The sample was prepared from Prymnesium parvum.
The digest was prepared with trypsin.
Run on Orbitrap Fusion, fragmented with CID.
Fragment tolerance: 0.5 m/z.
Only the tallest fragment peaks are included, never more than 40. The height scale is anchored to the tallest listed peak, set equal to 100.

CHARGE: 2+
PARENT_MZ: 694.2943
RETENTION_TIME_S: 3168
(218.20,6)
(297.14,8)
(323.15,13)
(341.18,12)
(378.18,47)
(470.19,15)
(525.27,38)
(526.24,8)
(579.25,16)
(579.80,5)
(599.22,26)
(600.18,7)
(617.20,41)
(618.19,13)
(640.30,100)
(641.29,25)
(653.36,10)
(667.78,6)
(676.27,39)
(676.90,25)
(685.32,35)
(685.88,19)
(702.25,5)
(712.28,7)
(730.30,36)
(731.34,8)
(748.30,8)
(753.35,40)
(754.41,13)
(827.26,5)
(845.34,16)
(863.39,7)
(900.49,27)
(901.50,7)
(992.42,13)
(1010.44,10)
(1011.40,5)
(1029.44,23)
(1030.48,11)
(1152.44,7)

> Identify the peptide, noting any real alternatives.
1) ETQEM(ox)IDFC(cam)AK: 99%

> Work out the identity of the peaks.
- 218.20: y2
- 378.18: y3
- 525.27: y4
- 640.30: y5
- 753.35: y6
- 900.49: y7
- 1029.44: y8
- 579.25: y9++
- 748.30: b6
- 863.39: b7
- 1010.44: b8
- 341.18: b3-H2O
- 470.19: b4-H2O
- 617.20: b5-H2O
- 730.30: b6-H2O
- 845.34: b7-H2O
- 992.42: b8-H2O
- 1152.44: b9-H2O
- 685.32: prec-H2O++
- 526.24: y4 13C
- 641.29: y5 13C
- 754.41: y6 13C
- 901.50: y7 13C
- 1030.48: y8 13C

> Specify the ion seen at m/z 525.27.
m/z 525.27: y4, the last 4 residues (FCAK), charge 1+.

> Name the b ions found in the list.
b6, b7 and b8.

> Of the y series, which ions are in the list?
y2, y3, y4, y5, y6, y7, y8 and y9.

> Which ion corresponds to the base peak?
The ion y5 gives the peak at m/z 640.30; it corresponds to the last 5 residues (DFCAK), charge 1+.